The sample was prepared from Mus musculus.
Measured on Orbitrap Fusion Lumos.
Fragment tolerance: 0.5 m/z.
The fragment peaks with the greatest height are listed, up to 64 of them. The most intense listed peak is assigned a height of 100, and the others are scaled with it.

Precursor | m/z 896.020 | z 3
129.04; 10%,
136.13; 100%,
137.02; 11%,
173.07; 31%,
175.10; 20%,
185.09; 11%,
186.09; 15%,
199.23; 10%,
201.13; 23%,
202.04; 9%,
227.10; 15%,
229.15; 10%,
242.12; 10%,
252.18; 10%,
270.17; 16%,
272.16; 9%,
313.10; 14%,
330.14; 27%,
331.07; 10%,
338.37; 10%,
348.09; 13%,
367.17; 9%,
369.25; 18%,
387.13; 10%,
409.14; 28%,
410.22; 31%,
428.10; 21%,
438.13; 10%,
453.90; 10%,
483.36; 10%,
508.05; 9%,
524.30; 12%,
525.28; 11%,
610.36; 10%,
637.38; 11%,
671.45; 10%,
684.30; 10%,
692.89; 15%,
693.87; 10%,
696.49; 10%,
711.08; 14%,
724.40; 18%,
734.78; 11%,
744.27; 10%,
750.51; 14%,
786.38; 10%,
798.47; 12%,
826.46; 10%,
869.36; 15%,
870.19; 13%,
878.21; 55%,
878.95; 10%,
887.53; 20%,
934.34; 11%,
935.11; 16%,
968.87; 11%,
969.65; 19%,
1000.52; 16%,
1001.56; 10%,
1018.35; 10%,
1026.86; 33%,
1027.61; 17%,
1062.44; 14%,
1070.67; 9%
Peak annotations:
136.13  imm(Y)
878.21  y15-H3PO4++
173.07  a2
409.14  y3
201.13  b2
887.53  y7
175.10  y1
724.40  y6
270.17  b3-H3PO4
1000.52  y8
692.89  y11++
750.51  y12++
524.30  y4
637.38  y5
1001.56  y8 M+1
Best candidate: AES(ph)ADS(ph)LGS(ph)EDRDLLYSIDAYR 99%
Chemical formula: C103H163N28O50P3; Intensity explained: 38%; Species: Mus musculus; Measured neutral mass: 2685.038 Da